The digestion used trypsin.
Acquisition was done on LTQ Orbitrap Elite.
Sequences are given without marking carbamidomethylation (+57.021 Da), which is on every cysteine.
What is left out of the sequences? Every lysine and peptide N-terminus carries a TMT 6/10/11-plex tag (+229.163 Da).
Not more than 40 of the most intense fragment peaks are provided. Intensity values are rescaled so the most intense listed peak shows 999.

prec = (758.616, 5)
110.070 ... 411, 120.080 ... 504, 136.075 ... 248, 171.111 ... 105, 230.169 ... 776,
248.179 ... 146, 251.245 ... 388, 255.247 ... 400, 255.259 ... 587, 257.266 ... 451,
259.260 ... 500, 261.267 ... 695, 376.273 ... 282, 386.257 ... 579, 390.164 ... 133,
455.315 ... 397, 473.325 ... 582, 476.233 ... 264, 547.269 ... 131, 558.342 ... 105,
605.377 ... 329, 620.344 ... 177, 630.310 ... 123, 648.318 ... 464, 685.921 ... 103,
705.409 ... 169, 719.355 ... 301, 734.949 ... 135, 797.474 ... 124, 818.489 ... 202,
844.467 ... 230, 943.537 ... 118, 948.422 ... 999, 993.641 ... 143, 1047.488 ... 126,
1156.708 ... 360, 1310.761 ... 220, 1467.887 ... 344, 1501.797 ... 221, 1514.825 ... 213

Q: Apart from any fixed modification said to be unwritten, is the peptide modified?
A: No modifications to list.

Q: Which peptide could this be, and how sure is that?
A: MDATANDVPKPYEVQGFPTIYYKPK - 99%

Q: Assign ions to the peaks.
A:
120.080	F immonium
136.075	Y immonium
230.169	tag ion
376.273	y1
390.164	internal-PYE
455.315	y2-H2O
473.325	y2
476.233	b2
547.269	b3
630.310	b4-H2O
648.318	b4
685.921	y7(2+)
719.355	b5
797.474	internal-IYYK
844.467	internal-PKPYE
943.537	internal-PKPYEV
948.422	b7
993.641	y4
1047.488	b8
1156.708	y5
1467.887	y8
1501.797	b10

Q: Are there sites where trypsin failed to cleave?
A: It has none.

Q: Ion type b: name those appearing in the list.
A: b2, b3, b4, b5, b7, b8 and b10.

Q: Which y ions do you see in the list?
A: y1, y2, y4, y5, y7 and y8.